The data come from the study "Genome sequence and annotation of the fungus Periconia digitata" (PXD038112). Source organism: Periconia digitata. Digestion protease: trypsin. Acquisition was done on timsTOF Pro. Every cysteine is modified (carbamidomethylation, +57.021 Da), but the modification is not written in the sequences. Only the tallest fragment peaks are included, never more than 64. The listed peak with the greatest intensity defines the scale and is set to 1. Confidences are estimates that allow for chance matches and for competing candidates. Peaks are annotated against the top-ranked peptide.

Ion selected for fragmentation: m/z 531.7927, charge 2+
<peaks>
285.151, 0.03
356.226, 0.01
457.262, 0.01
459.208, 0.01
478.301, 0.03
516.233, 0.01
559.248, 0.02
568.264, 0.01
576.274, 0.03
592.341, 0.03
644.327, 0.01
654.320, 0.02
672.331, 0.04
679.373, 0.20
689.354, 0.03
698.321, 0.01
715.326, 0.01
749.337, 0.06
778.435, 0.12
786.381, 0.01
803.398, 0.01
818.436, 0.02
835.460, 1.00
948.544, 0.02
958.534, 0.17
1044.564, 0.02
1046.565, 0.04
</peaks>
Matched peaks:
835.460 y(8)
679.373 y(6)
778.435 y(7)
478.301 y(4)
592.341 y(5)
285.151 b(3)
818.436 y(8)-NH3
948.544 y(9)
803.398 b(8)
568.264 b(6)-NH3
Rank 1: NIGVSNFAIK (99%)
Elemental formula: C48H79N13O14; Precursor mass error: -15.1 ppm; Share of listed intensity explained: 74%; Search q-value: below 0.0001; From protein: NADP-dependent oxidoreductase domain-containing protein (PDIGIT_LOCUS15734, A0A9W4UUD7); Protein's organism: Periconia digitata; Order not shown by the fragments: F7-A8, I9-K10